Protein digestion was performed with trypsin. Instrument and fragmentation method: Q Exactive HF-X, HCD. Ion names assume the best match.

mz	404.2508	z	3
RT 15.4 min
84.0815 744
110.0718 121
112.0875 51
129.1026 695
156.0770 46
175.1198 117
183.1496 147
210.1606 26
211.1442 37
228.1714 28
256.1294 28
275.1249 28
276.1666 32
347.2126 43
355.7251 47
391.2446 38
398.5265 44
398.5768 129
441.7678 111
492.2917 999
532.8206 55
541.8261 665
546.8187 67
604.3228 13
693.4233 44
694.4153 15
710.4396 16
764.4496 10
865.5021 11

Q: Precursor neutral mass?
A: Applying (m/z − 1.00728) × 3 yields 1209.731 Da.

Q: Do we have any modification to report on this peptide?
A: No modifications to list.

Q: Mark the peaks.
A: 175.1198 is y1 +R, 710.4396 is y6, 355.7251 is y6(2+), 391.2446 is y7(2+) +A, 441.7678 is y8(2+) +T, 492.2917 is y9(2+) +T, 541.8261 is y10(2+) +V, 228.1714 is b2 +KV, 693.4233 is y6-NH3, 347.2126 is y6-NH3(2+), 764.4496 is y7-NH3, 865.5021 is y8-NH3, 532.8206 is y10-H2O(2+), 210.1606 is b2-H2O, 211.1442 is b2-NH3, 398.5768 is prec-NH3(3+), 84.0815 is imm(K-NH3), 112.0875 is imm(R-NH3)

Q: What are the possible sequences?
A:
1) KVTTAPGRKPR, probability 99%

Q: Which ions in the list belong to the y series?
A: y1, y6, y7, y8, y9 and y10.